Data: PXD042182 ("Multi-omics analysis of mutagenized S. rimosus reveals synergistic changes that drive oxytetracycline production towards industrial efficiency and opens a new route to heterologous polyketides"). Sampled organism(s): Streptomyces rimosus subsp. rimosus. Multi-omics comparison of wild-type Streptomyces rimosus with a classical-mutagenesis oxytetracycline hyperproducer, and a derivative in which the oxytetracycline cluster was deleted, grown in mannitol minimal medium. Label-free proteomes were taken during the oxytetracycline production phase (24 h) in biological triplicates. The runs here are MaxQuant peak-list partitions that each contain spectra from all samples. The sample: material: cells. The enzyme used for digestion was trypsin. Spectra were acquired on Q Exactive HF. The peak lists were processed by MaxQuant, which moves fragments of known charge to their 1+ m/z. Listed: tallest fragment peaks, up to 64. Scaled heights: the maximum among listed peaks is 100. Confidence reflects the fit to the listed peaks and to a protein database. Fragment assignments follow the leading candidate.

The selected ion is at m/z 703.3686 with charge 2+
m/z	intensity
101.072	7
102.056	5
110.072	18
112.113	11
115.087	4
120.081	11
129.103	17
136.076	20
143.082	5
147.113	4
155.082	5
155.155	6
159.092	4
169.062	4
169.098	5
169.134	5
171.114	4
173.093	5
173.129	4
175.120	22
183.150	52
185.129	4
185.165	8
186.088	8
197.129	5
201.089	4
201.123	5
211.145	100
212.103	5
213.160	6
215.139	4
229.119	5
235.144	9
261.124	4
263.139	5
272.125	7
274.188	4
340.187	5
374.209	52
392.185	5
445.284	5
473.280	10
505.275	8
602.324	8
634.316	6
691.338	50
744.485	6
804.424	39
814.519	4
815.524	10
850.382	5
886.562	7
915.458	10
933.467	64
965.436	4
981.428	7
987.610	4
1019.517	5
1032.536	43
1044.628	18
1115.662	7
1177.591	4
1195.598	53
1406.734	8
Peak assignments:
175.120	y1
505.275	y4
634.316	y5
691.338	y6
804.424	y7
933.467	y8
1032.536	y9
1195.598	y10
211.145	b2
374.209	b3
473.280	b4
602.324	b5
915.458	y8-H2O
1177.591	y10-H2O
112.113	a1
183.150	a2
445.284	a4
171.114	internal IG
201.123	internal VE-CO
229.119	internal VE
235.144	internal YV-CO
263.139	internal YV
392.185	internal YVE
101.072	imm(Q)
102.056	imm(E)
136.076	imm(Y)
Ranked matches: {"[+26.0157]-LAYVEIGEQTTR": "85%"}
Mods: an acetaldehyde adduct on the N-terminus
Matched intensity: 71%
Cleavages seen: 8 of 11
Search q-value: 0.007
Protein match: ATP-binding protein (SRIMR7_13685, A0ABY3YYS5)
Location: 57-68